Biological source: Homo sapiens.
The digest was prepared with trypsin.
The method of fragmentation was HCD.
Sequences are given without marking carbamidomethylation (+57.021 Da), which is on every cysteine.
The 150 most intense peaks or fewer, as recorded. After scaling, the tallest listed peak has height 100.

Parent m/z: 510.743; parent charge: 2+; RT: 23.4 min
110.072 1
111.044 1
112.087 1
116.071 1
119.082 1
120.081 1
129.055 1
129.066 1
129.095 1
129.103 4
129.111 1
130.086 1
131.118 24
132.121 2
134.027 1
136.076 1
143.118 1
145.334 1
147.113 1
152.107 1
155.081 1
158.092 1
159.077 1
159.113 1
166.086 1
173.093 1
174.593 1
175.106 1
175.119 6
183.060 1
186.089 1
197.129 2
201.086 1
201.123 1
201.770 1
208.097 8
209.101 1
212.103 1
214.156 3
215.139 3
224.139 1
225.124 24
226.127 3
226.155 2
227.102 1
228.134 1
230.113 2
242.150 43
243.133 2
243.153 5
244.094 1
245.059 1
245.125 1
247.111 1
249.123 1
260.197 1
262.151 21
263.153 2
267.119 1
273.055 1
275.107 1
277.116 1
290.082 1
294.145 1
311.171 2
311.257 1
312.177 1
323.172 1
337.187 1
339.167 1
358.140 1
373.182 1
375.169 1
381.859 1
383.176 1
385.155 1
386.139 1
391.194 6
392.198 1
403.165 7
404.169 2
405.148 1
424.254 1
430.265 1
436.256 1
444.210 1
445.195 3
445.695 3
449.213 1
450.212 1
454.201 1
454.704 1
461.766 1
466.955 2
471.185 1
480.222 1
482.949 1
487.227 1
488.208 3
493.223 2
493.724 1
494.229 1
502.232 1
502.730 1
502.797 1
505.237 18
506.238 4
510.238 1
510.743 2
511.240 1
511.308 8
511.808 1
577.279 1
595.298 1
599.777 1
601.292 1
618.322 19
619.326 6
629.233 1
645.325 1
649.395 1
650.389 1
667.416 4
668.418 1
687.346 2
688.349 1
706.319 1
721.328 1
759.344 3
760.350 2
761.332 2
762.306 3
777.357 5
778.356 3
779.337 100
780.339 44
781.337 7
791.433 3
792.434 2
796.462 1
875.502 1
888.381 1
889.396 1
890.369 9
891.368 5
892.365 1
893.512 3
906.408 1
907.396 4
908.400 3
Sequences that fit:
1. LQCLN(deam)ESR (prob. 0.50)
2. LQ(deam)CLNESR (prob. 0.45)
Protein match: PITH domain-containing protein 1 (PITHD1, Q9GZP4) | Position in protein: 40-47 | Species: Homo sapiens | Precursor neutral mass: 1019.471 Da
Interpreted peaks (best match): [(112.087, "imm. R-NH3"), (158.092, "y1-NH3"), (175.119, "y1"), (214.156, "a2"), (224.139, "b2-H2O"), (225.124, "b2-NH3"), (226.127, "b2-NH3 13C"), (242.150, "b2"), (243.153, "b2 13C"), (245.125, "y2-NH3"), (262.151, "y2"), (263.153, "y2 13C"), (373.182, "y3-H2O"), (385.155, "b3-NH3"), (391.194, "y3"), (392.198, "y3 13C"), (445.195, "y7-H2O(2+)"), (445.695, "y7-H2O(2+) 13C"), (454.201, "y7(2+)"), (488.208, "y4-H2O"), (502.232, "prec-NH3(2+)"), (502.730, "prec-NH3(2+) 13C"), (510.743, "prec(2+)"), (511.240, "prec(2+) 13C"), (601.292, "y5-H2O"), (761.332, "y6-H2O"), (762.306, "y6-NH3"), (779.337, "y6"), (780.339, "y6 13C"), (781.337, "y6 13C2"), (890.369, "y7-NH3"), (891.368, "y7-NH3 13C"), (892.365, "y7-NH3 13C2"), (907.396, "y7"), (908.400, "y7 13C")]